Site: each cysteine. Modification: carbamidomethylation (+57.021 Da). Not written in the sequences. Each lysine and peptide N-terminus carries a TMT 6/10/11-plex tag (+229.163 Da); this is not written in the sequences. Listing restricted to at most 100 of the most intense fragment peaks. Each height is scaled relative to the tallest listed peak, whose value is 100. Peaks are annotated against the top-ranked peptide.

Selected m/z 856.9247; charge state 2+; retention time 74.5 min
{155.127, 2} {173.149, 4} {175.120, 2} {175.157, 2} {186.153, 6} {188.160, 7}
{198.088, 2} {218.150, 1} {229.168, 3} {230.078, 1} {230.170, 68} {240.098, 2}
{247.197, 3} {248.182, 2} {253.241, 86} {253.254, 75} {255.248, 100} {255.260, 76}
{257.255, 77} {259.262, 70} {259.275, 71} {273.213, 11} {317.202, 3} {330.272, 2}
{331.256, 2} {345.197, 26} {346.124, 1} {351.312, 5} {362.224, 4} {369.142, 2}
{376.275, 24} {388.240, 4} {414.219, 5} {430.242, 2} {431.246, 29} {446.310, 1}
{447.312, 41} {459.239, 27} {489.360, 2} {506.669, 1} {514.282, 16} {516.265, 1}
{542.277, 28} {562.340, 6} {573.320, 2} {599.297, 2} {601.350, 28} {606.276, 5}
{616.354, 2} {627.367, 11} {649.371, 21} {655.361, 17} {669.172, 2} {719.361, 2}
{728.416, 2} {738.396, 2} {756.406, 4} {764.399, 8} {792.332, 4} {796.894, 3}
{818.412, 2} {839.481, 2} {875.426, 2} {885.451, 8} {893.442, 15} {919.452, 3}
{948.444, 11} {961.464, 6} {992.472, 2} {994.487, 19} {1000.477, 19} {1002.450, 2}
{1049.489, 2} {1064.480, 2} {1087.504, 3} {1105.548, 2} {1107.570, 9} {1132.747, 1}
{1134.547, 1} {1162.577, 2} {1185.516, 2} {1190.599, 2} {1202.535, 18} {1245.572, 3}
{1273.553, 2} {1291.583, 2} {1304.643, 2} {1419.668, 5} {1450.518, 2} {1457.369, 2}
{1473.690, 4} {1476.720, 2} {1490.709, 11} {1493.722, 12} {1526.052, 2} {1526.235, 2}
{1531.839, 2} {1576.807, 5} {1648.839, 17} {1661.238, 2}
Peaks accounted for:
mz,ion
230.170,whole tag
317.202,a1
345.197,b1
376.275,y1
431.246,a2
447.312,y2
459.239,b2
542.277,b3-CH4SO
562.340,y3
606.276,b3
649.371,y4
655.361,b4-CH4SO
719.361,b4
756.406,b5-CH4SO
764.399,y5
875.426,y6-H2O
885.451,b6-CH4SO
893.442,y6
994.487,y7
1000.477,b7-CH4SO
1064.480,b7
1087.504,b8-CH4SO
1107.570,y8
1202.535,b9-CH4SO
Match: DNM[+15.9949]ITEDSDAK (confidence 0.99)
Modifications: oxidation on M3; Formula: C64[13C]8H119N15[15N]2O28S; Calculated monoisotopic mass: 1711.8340 Da; Mass error: +0.5 ppm; Bond coverage: 10 of 10; Protein: ATP synthase subunit alpha (MGAL_10B056553, A0A8B6CRC1); Position in protein: 527-537; Species: Mytilus galloprovincialis; Order taken from the database: none

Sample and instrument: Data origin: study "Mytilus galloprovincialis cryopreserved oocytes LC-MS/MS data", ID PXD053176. Sample species: Mytilus galloprovincialis. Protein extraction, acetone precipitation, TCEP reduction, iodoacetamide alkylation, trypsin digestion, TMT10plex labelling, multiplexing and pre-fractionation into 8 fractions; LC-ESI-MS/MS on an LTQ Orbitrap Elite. Protease for the digest: trypsin. What were the spectra measured on? LTQ Orbitrap Elite.